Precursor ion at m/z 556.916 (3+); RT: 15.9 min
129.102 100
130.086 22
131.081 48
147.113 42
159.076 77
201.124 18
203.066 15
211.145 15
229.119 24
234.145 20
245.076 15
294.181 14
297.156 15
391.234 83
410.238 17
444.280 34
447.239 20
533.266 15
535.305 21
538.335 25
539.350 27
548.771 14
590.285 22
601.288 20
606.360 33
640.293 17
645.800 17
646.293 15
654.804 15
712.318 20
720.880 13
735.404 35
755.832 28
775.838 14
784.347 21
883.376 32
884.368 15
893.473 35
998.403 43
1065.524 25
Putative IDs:
- TGSDENGDGTESKPFK | 0.99
Modified residues: none | Calculated monoisotopic mass: 1667.7275 Da | Bonds covered: 12 of 15 | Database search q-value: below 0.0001 | Protein match: Asparagine--tRNA ligase, cytoplasmic (100117945, A0A7M7Q0Y8) | Species: Nasonia vitripennis | Observed mass: 1667.726 Da | Stretches of unproven order: G7-D8, G9-T10, S12-K13
Fragment annotation: {"129.102": "y1-18", "130.086": "y1-17", "131.081": "a2", "147.113": "y1", "159.076": "b2", "203.066": "int. SD", "245.076": "int. DE", "294.181": "y2", "391.234": "y3", "447.239": "y8^2", "533.266": "y10^2", "590.285": "y11^2", "606.360": "y5", "645.800": "y12-18^2", "646.293": "y12-17^2", "654.804": "y12^2", "712.318": "y13^2", "735.404": "y6", "755.832": "y14^2", "775.838": "y15-17^2", "784.347": "y15^2", "893.473": "y8", "1065.524": "y10"}

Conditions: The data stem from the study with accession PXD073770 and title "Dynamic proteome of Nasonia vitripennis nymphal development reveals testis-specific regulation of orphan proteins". Derived from Nasonia vitripennis. Digestion enzyme: trypsin. For these measurements the instrument was Q Exactive HF.